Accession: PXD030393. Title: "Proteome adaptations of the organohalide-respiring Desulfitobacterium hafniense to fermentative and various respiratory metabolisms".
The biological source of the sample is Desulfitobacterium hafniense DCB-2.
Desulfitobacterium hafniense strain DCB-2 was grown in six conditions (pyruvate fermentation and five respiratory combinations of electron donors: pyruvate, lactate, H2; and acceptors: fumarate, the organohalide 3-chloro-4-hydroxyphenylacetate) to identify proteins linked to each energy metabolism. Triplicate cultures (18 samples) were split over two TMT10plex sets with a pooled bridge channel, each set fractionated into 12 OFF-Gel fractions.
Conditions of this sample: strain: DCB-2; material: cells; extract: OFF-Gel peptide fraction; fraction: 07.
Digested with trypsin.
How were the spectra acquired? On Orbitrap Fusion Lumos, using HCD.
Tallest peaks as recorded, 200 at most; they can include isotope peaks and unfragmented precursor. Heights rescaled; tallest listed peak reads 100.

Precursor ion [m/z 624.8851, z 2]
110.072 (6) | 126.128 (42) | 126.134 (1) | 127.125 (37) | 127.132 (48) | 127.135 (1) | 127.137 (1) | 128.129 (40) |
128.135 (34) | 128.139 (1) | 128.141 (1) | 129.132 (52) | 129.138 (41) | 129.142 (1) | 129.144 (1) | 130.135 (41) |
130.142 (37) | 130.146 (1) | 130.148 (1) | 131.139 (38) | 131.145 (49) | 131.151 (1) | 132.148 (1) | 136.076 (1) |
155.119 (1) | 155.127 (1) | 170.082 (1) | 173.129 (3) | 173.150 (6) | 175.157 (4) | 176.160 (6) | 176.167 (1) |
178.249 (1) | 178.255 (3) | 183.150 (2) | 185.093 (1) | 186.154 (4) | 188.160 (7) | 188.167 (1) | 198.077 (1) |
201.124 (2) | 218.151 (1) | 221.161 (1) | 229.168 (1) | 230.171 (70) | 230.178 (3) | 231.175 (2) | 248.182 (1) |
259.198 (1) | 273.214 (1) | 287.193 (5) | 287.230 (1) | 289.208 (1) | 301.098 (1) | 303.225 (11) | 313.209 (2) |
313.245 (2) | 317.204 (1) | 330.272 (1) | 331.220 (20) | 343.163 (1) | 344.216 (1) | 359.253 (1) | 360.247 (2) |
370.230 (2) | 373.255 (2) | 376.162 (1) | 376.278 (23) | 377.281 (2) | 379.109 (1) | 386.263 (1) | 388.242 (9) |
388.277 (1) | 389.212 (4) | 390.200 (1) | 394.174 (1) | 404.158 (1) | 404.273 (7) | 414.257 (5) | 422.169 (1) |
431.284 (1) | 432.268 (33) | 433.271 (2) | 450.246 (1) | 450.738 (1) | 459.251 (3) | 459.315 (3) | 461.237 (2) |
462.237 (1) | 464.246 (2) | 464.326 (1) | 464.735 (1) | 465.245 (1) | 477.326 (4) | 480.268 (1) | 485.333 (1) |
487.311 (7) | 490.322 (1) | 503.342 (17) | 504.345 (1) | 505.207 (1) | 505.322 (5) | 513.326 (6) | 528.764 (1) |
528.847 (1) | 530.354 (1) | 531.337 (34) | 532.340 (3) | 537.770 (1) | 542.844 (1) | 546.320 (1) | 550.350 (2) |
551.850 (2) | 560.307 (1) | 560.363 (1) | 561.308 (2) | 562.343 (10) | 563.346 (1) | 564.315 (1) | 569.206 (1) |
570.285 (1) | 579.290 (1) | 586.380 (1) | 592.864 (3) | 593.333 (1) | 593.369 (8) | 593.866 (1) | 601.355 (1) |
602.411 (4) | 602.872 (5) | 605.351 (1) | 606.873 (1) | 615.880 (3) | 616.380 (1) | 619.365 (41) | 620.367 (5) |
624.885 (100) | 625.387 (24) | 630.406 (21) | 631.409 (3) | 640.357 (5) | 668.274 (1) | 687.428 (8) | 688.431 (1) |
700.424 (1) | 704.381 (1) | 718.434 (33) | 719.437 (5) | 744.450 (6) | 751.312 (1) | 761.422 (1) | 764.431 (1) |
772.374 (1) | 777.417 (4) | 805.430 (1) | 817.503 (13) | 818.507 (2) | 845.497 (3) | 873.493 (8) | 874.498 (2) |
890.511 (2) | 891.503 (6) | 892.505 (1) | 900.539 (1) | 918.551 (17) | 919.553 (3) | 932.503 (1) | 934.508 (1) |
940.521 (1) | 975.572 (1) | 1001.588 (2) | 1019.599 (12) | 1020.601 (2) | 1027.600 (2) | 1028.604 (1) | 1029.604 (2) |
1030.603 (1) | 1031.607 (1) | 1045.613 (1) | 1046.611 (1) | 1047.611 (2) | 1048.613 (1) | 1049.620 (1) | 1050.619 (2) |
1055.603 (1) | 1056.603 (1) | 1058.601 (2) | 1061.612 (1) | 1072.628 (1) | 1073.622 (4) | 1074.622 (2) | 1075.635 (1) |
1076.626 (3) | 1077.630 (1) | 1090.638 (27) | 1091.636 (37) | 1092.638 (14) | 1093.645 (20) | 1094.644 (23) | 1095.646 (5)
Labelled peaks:
376.278	y1
505.322	y2
562.343	y3
619.365	y4
718.434	y5
817.503	y6
918.551	y7
331.220	b1
432.268	b2
531.337	b3
630.406	b4
687.428	b5
744.450	b6
873.493	b7
359.253	y1-17
487.311	y2-18
601.355	y4-18
700.424	y5-18
900.539	y7-18
414.257	b2-18
513.326	b3-18
303.225	a1
404.273	a2
503.342	a3
602.411	a4
845.497	a7
615.880	p-18^2+
624.885	p^2+
173.129	TV-28 internal
201.124	TV internal
343.163	VGGE internal
230.171	intact tag
126.128	tag reporter
126.134	tag reporter
127.125	tag reporter
127.132	tag reporter
127.135	tag reporter
127.137	tag reporter
128.129	tag reporter
128.135	tag reporter
128.139	tag reporter
128.141	tag reporter
129.132	tag reporter
129.138	tag reporter
129.142	tag reporter
129.144	tag reporter
130.135	tag reporter
130.142	tag reporter
130.146	tag reporter
130.148	tag reporter
131.139	tag reporter
131.145	tag reporter
131.151	tag reporter
132.148	tag reporter isotope
231.175	intact tag isotope
377.281	y1 isotope
433.271	b2 isotope
504.345	a3 isotope
532.340	b3 isotope
563.346	y3 isotope
616.380	p-18^2+ isotope
620.367	y4 isotope
625.387	p^2+ isotope
631.409	b4 isotope
688.431	b5 isotope
719.437	y5 isotope
818.507	y6 isotope
874.498	b7 isotope
919.553	y7 isotope
Possible sequences:
- [+229.1629]-TTVVGGEK[+229.1629], probability 99%
Mods: a TMT 6/10/11-plex tag on the N-terminus and a TMT 6/10/11-plex tag on K8 | Chemical formula: C49[13C]8H99N11[15N]2O17 | Theoretical neutral mass: 1247.7491 Da | Intensity explained: 74% | Bonds covered: 7 of 7 | Order not shown by the fragments: none